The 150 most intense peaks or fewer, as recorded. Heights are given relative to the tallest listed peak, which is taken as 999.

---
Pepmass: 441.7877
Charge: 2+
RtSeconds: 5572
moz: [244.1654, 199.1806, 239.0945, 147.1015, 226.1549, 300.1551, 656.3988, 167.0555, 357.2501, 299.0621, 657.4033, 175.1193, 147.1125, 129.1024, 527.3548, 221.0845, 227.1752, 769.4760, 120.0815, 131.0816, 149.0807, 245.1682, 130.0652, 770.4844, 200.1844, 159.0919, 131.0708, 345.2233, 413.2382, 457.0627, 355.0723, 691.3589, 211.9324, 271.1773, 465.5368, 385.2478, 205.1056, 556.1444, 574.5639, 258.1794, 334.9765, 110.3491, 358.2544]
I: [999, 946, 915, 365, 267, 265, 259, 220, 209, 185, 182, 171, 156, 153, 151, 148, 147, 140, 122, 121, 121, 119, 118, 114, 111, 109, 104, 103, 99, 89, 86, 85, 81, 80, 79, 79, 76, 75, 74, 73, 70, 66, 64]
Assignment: ILEGILPK
ID confidence: 99%
Runners-up: none in contention
Molecular formula: C42H75N9O11 | Monoisotopic mass: 881.5586 Da | Mass error: +2.5 ppm | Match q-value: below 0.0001 | Residues whose order the peaks leave open: none
Peaks accounted for:
m/z 147.1125: y1
m/z 244.1654: y2
m/z 357.2501: y3
m/z 527.3548: y5
m/z 656.3988: y6
m/z 769.4760: y7
m/z 385.2478: y7 2+
m/z 227.1752: b2
m/z 413.2382: b4
m/z 129.1024: y1-H2O
m/z 226.1549: y2-H2O
m/z 199.1806: a2
m/z 300.1551: internal-LEG
m/z 200.1844: a2 13C
m/z 245.1682: y2 13C
m/z 358.2544: y3 13C
m/z 657.4033: y6 13C
m/z 770.4844: y7 13C

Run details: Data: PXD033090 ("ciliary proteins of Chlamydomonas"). The sample was taken from Chlamydomonas reinhardtii. Recorded for this sample: strain: 21gr (CC-1690, mt+); genotype: wild type; material: cilia. Protease: trypsin. Measured on Q Exactive HF (HCD).